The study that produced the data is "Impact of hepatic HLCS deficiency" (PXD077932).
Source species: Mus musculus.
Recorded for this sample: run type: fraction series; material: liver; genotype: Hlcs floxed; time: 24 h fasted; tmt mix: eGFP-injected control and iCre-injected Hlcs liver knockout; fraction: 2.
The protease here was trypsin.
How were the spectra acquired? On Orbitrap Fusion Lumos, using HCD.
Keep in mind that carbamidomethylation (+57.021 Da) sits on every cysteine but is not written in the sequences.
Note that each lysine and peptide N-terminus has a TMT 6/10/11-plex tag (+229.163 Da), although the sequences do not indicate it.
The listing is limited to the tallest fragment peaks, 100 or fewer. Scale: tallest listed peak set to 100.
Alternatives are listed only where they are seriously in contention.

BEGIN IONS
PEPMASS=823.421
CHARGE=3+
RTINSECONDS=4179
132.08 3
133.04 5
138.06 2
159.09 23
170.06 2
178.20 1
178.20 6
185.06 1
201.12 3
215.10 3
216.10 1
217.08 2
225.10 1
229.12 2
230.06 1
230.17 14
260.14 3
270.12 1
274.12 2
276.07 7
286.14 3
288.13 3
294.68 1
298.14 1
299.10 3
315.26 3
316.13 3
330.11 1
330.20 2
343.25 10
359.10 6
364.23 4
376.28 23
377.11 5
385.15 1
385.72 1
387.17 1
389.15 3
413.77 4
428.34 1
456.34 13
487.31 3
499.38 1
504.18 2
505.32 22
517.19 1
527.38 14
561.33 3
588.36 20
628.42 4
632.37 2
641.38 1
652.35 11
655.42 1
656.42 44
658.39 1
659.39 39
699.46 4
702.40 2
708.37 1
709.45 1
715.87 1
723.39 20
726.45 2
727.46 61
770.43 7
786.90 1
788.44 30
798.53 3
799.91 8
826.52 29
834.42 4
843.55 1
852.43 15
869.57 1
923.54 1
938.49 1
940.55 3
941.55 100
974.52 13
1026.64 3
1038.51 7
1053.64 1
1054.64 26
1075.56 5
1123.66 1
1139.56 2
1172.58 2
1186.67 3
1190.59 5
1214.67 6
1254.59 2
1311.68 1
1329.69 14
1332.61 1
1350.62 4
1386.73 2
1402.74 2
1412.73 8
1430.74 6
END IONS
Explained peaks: 376.28 [y1]; 505.32 [y2]; 652.35 [y3]; 723.39 [y4]; 852.43 [y5]; 1038.51 [y6]; 1139.56 [y7]; 1254.59 [y8]; 343.25 [b1]; 456.34 [b2]; 527.38 [b3]; 656.42 [b4]; 727.46 [b5]; 826.52 [b6]; 941.55 [b7]; 1054.64 [b8]; 1214.67 [b9]; 1329.69 [b10]; 1430.74 [b11]; 487.31 [y2-18]; 588.36 [y3-64]; 659.39 [y4-64]; 788.44 [y5-64]; 834.42 [y5-18]; 974.52 [y6-64]; 1075.56 [y7-64]; 1190.59 [y8-64]; 1350.62 [y9-64]; 709.45 [b5-18]; 923.54 [b7-18]; 1311.68 [b10-18]; 1412.73 [b11-18]; 315.26 [a1]; 428.34 [a2]; 499.38 [a3]; 628.42 [a4]; 699.46 [a5]; 798.53 [a6]; 1026.64 [a8]; 1186.67 [a9]; 1402.74 [a11]; 201.12 [int DL-28]; 215.10 [int VD]; 217.08 [int DT]; 229.12 [int DL]; 260.14 [int TW-28]; 270.12 [int TW-18]; 274.12 [int LC]; 276.07 [int CD]; 286.14 [int AVD]; 288.13 [int TW]; 316.13 [int WE]; 359.10 [int CDT-18]; 377.11 [int CDT]; 387.17 [int WEA]; 389.15 [int DLC]; 504.18 [int DLCD]; 133.04 [imm. C(cam)]; 159.09 [imm. W]; 230.17 [tag ion]
Top candidate: LLAEAVDLCDTWEAM(ox)EK [0.99]
Calculated mass: 2467.2380 Da | Matched intensity: 89% | Bonds covered: 16 of 16 | Protein: 3-alpha-hydroxysteroid dehydrogenase type 1 (Akr1c14, Q91WT7) | Residues: 137-153 | Taxon: Mus musculus | Precursor neutral mass: 2467.241 Da